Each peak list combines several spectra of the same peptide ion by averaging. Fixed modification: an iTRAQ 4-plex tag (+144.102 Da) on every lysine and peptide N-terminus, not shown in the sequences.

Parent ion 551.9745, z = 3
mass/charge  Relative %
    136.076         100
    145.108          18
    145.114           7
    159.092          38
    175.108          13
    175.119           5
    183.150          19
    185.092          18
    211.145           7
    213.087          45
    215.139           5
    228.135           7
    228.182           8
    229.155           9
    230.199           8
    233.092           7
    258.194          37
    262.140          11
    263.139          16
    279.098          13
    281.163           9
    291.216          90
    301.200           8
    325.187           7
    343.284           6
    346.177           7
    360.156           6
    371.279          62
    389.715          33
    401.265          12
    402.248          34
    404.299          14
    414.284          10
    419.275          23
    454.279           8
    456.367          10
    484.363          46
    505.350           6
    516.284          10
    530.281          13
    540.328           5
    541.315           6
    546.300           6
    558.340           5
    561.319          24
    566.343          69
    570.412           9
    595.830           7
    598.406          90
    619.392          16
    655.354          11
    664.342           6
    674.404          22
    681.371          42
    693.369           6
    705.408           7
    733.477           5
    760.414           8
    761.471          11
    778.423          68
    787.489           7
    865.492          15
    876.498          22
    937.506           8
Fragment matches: y1 +K = 291.216 | y2 +Q = 419.275 | y3 +F = 566.343 | y4 +D = 681.371 | y5 +P = 778.423 | y5^2 = 389.715 | b1 +L = 258.194 | b2 +I = 371.279 | b3 +L = 484.363 | b4 +N = 598.406 | b5 +Y = 761.471 | b6 +D = 876.498 | y2-H2O = 401.265 | y2-NH3 = 402.248 | y4-NH3 = 664.342 | y5-H2O = 760.414 | a1 = 230.199 | a2 = 343.284 | a3 = 456.367 | a4 = 570.412 | a5 = 733.477 | parent-NH3^3 = 546.300 | internal DP-CO = 185.092 | internal DP = 213.087 | internal LN = 228.135 | internal YD = 279.098 | internal PDF = 360.156 | imm Y = 136.076 | intact tag = 145.108
ID: LILNYDPDFQK
Conf.: 0.99
Alternative assignments: none
Elemental formula: C72[13C]6H120N16[15N]2O21
Calculated monoisotopic mass: 1652.9017 Da

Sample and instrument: Sample organism: Plasmodium falciparum. Which fragmentation method? HCD.